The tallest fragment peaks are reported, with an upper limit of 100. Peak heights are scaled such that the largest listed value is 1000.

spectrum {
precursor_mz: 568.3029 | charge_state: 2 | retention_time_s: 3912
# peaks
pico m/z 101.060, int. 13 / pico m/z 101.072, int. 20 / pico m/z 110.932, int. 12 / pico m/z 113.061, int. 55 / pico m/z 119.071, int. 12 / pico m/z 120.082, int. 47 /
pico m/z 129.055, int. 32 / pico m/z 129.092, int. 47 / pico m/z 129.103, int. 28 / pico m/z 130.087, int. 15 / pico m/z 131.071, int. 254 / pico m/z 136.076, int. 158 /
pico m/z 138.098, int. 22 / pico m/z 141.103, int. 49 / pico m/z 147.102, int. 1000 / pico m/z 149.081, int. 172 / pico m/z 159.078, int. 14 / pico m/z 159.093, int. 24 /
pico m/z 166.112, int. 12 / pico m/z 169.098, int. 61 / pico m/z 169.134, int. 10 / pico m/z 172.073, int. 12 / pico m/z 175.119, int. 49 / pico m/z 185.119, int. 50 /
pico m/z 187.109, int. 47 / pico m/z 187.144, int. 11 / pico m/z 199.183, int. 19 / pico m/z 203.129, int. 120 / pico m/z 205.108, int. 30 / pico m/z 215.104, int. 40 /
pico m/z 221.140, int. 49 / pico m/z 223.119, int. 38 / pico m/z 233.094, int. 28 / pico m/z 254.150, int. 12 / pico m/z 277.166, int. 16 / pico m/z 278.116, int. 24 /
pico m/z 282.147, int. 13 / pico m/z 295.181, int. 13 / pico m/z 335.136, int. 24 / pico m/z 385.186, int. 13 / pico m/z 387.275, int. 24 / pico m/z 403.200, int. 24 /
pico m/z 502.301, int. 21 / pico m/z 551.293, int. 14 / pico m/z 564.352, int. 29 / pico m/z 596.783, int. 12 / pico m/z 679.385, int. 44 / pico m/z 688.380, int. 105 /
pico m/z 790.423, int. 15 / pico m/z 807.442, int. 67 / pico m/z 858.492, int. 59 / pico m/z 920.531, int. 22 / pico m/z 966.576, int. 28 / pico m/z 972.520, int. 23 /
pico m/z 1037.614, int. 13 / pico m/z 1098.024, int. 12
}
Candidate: YNGIWDVIR [0.99]
Molecular formula: C53H78N14O14
Calculated mass: 1134.5822 Da
Precursor error: +8.0 ppm
Backbone bonds with an ion: 7 of 8
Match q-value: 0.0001
Protein: Mitochondrial fusion and transport protein UGO1 (UGO1, Q03327)
Position in protein: 452-460
Protein's organism: Saccharomyces cerevisiae
Precursor neutral mass: 1134.591 Da
Matched peaks:
imm Y	136.076
imm W	159.093
y1+	175.119
b2+	278.116
b3+	335.136
y3+	387.275
y4+	502.301
y5+	688.380
y7+	858.492
y8+	972.520

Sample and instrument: The sample under study is from Saccharomyces cerevisiae. Protease: trypsin. Fragment ions were generated by HCD.